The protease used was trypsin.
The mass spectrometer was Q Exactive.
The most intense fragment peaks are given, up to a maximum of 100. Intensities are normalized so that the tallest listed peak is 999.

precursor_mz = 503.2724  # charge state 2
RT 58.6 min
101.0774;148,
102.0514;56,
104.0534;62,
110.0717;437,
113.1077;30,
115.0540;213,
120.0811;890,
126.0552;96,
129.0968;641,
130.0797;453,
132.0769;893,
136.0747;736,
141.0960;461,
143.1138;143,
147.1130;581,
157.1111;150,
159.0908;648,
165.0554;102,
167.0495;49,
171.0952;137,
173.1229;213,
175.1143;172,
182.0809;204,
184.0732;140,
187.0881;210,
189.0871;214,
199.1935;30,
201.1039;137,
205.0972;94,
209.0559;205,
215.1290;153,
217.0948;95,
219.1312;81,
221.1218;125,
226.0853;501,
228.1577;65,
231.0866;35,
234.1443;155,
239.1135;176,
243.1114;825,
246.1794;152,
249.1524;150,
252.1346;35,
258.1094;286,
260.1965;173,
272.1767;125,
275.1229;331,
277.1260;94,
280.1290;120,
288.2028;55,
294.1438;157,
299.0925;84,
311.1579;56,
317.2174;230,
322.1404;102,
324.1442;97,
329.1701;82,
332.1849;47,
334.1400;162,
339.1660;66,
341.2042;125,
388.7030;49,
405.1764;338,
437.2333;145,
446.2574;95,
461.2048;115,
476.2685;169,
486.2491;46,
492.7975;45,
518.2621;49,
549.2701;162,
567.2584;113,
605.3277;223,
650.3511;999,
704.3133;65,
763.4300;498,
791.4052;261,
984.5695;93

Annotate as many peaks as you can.
147.1130 is y1 +K, 246.1794 is y2 +V, 317.2174 is y3 +A, 446.2574 is y4 +E, 650.3511 is y6 +FG, 763.4300 is y7 +I, 243.1114 is b2 +NQ, 486.2491 is y5-NH3, 226.0853 is b2-NH3, 339.1660 is b3-NH3, 258.1094 is internal-GEA, 334.1400 is internal-FGE, 405.1764 is internal-FGEA, 120.0811 is imm. F

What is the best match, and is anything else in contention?
NQIFGEAVK [99%]